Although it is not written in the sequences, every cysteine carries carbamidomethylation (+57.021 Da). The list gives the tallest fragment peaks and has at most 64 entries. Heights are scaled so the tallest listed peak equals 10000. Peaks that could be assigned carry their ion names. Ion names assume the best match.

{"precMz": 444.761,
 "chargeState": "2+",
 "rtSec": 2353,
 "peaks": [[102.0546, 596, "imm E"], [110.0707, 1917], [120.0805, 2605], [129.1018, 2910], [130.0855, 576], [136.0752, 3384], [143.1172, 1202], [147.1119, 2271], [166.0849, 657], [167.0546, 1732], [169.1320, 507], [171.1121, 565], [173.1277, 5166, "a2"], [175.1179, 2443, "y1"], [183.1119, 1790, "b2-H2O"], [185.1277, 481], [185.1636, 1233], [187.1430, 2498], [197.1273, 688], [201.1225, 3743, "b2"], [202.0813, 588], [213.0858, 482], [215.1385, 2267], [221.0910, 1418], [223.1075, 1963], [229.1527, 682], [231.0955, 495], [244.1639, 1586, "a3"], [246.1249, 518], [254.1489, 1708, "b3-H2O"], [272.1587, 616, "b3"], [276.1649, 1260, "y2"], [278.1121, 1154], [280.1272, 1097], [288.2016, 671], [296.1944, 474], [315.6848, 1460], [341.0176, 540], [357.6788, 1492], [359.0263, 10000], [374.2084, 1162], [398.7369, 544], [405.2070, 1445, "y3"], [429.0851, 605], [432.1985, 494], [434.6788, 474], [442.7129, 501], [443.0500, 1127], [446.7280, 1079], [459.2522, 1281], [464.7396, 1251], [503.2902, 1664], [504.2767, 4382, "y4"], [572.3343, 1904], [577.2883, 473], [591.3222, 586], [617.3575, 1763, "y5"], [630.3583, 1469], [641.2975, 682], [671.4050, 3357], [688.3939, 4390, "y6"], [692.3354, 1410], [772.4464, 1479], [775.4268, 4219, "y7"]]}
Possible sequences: {"LSALVETR": "firm, 99%"}
Modified residues: none
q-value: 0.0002
Protein match: Alpha-1-antichymotrypsin (SERPINA3, P01011)
Taxon: Homo sapiens
Observed mass: 887.507 Da
Residues the ladder does not order: none

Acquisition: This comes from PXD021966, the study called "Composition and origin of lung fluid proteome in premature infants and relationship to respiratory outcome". Sample origin: Homo sapiens. Recorded for this sample: material: tracheal aspirate; clinical group: intubated premature infant with lung injury. Digestion was done with trypsin. The spectra come from Q Exactive, and fragmentation was by HCD.